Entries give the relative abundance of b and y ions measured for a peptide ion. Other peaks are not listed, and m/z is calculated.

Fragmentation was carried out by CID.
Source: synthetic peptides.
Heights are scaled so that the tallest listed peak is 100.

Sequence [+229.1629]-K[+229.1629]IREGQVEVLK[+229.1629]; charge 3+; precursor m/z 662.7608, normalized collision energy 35
376.276 (50%)(y1) 428.810 (11%)(b3(2+)) 489.360 (39%)(y2) 493.332 (17%)(b4(2+)) 521.842 (11%)(b5(2+)) 585.872 (17%)(b6(2+)) 587.428 (22%)(b1) 588.428 (61%)(y3)
635.406 (61%)(b7(2+)) 643.885 (33%)(y9(2+)) 699.927 (78%)(b8(2+)) 700.512 (100%)(b2) 717.471 (44%)(y4) 749.461 (50%)(b9(2+)) 806.003 (72%)(b10(2+)) 816.539 (17%)(y5)
1001.619 (17%)(y7) 1130.662 (6%)(y8)

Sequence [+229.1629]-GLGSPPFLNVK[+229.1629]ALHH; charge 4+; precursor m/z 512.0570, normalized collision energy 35
311.866 (7%)(y6(3+)) 387.575 (2%)(y8(3+)) 417.761 (6%)(y5(2+)) 457.297 (3%)(b3) 467.295 (3%)(y6(2+)) 468.949 (2%)(y10(3+)) 477.257 (2%)(y4) 501.300 (100%)(y11(3+))
524.317 (13%)(y7(2+)) 530.310 (1%)(y12(3+)) 544.329 (38%)(b4) 580.859 (8%)(y8(2+)) 630.717 (2%)(b14(3+)) 654.393 (15%)(y9(2+)) 702.919 (73%)(y10(2+)) 751.446 (5%)(y11(2+))
885.503 (2%)(b7)

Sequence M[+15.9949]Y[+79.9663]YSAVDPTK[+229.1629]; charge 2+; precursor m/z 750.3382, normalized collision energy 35
376.276 (18%)(y1) 391.072 (9%)(b2) 473.774 (5%)(y7(2+)) 477.323 (3%)(y2) 554.136 (15%)(b3) 555.306 (3%)(y8(2+)) 574.376 (87%)(y3) 641.168 (10%)(b4)
676.820 (3%)(y9(2+)) 689.403 (100%)(y4) 712.205 (24%)(b5) 788.472 (20%)(y5) 811.273 (48%)(b6) 859.509 (15%)(y6) 926.300 (53%)(b7) 946.541 (17%)(y7)
1023.353 (2%)(b8) 1109.604 (10%)(y8) 1124.401 (5%)(b9)

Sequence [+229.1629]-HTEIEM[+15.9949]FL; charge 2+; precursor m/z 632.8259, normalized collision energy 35
279.170 (5%)(y2) 355.705 (2%)(b4(2+)) 367.229 (1%)(b1) 420.227 (8%)(b5(2+)) 426.206 (4%)(y3) 468.277 (2%)(b2) 493.744 (100%)(b6(2+)) 555.248 (3%)(y4)
567.279 (38%)(b7(2+)) 597.319 (8%)(b3) 668.332 (1%)(y5) 710.403 (13%)(b4) 839.446 (12%)(b5) 986.481 (12%)(b6)

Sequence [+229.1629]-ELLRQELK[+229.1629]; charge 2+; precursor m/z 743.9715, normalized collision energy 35
359.213 (4%)(b1) 376.276 (100%)(y1) 451.785 (3%)(y5(2+)) 472.297 (86%)(b2) 489.360 (2%)(y2) 499.795 (3%)(b6(2+)) 508.327 (58%)(y6(2+)) 556.337 (31%)(b7(2+))
564.869 (93%)(y7(2+)) 585.381 (32%)(b3) 618.402 (2%)(y3) 869.541 (1%)(b5) 902.562 (33%)(y5) 998.583 (13%)(b6) 1015.646 (69%)(y6) 1111.667 (56%)(b7)
1128.730 (10%)(y7)

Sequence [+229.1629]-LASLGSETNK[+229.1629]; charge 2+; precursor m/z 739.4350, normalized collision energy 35
343.254 (38%)(b1) 376.276 (27%)(y1) 414.291 (40%)(b2) 489.277 (3%)(y7(2+)) 490.319 (20%)(y2) 501.323 (60%)(b3) 568.311 (3%)(y9(2+)) 591.366 (45%)(y3)
614.407 (37%)(b4) 671.429 (23%)(b5) 720.409 (19%)(y4) 758.461 (16%)(b6) 807.441 (23%)(y5) 864.462 (100%)(y6) 887.504 (35%)(b7) 977.547 (46%)(y7)
988.551 (15%)(b8) 1064.578 (61%)(y8) 1102.594 (22%)(b9) 1135.616 (67%)(y9)

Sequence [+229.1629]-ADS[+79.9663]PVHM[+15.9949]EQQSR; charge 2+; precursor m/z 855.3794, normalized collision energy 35
301.207 (7%)(b1) 390.210 (5%)(y3) 397.677 (3%)(y6(2+)) 416.234 (94%)(b2) 458.710 (25%)(b6(2+)) 515.740 (2%)(y8(2+)) 518.268 (11%)(y4) 532.228 (2%)(b7(2+))
583.233 (11%)(b3) 596.749 (3%)(b8(2+)) 647.311 (7%)(y5) 647.766 (3%)(y10(2+)) 660.778 (7%)(b9(2+)) 680.285 (5%)(b4) 705.279 (4%)(y11(2+)) 724.808 (8%)(b10(2+))
768.324 (8%)(b11(2+)) 779.354 (18%)(b5) 794.346 (23%)(y6) 916.413 (3%)(b6) 931.405 (13%)(y7) 1030.474 (8%)(y8) 1063.448 (20%)(b7) 1127.526 (100%)(y9)
1192.491 (7%)(b8) 1294.525 (38%)(y10) 1320.549 (1%)(b9) 1409.552 (3%)(y11) 1448.608 (3%)(b10)